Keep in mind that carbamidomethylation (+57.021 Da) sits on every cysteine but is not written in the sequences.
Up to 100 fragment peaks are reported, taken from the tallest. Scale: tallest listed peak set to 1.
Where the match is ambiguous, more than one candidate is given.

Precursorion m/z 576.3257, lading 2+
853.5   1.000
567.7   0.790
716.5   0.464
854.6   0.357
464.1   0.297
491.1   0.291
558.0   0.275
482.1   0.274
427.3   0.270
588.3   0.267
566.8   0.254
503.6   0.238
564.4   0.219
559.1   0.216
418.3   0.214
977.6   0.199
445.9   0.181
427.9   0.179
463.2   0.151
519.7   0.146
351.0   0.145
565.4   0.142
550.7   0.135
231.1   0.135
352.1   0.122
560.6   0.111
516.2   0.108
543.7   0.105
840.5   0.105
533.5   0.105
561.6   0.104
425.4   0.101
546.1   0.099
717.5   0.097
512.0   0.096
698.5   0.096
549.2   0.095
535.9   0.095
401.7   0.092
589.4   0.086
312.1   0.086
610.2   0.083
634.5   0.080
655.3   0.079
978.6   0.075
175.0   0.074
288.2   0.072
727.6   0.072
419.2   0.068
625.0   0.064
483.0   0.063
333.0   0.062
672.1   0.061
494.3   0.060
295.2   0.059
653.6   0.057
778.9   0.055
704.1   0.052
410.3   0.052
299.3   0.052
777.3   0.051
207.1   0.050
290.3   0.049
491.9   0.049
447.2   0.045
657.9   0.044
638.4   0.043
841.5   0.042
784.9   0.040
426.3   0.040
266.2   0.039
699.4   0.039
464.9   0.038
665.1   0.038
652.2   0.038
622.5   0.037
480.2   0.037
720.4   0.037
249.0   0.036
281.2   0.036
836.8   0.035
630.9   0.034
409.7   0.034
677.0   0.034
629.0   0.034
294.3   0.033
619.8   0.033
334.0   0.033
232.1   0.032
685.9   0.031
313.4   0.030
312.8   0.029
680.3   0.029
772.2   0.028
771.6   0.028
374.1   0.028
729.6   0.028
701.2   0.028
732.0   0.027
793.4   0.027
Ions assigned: 425.4 -> y3 +LHR, 588.3 -> y4 +Y, 716.5 -> y5 +Q, 853.5 -> y6 +H, 427.3 -> y6++, 299.3 -> b3 +LGK, 564.4 -> b5 +HQ, 727.6 -> b6 +Y, 840.5 -> b7 +L, 977.6 -> b8 +H, 295.2 -> y2-NH3, 281.2 -> b3-H2O, 418.3 -> b4-H2O, 567.7 -> precursor-H2O++, 426.3 -> y3 13C, 589.4 -> y4 13C, 717.5 -> y5 13C, 841.5 -> b7 13C, 854.6 -> y6 13C, 978.6 -> b8 13C
Proposed peptide: LGKHQYLHR
How sure: 0.99
Theoretical neutral mass: 1150.6360 Da
Precursor error: +0.8 ppm
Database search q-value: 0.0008
Source protein: ATP-dependent RNA helicase DHX30 (DHX30, Q7L2E3)
Protein's organism: Homo sapiens
Precursor neutral mass: 1150.637 Da
Stretches of unproven order: L1-K3

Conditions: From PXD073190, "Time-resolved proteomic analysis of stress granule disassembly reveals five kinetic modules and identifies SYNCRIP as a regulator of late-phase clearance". The sample under study is from Homo sapiens. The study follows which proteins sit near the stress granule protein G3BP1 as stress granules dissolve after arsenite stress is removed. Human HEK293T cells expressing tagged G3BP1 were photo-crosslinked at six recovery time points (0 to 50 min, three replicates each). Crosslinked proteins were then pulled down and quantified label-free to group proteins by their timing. Experimental condition: strain: HEK293T; material: stress granule cores (cells); genotype: Halo-FLAG-G3BP1 expression; treatment: sodium arsenite stress then recovery, VL1 UV crosslinking; dose: 300 µM arsenite, 30 min; extract: anti-FLAG immunoprecipitation of G3BP1-proximal proteins. Enzyme: trypsin. Mass spectrometer: LTQ Orbitrap. Fragmentation method: CID. Fragments were measured at unit resolution, so match them within 0.5 m/z.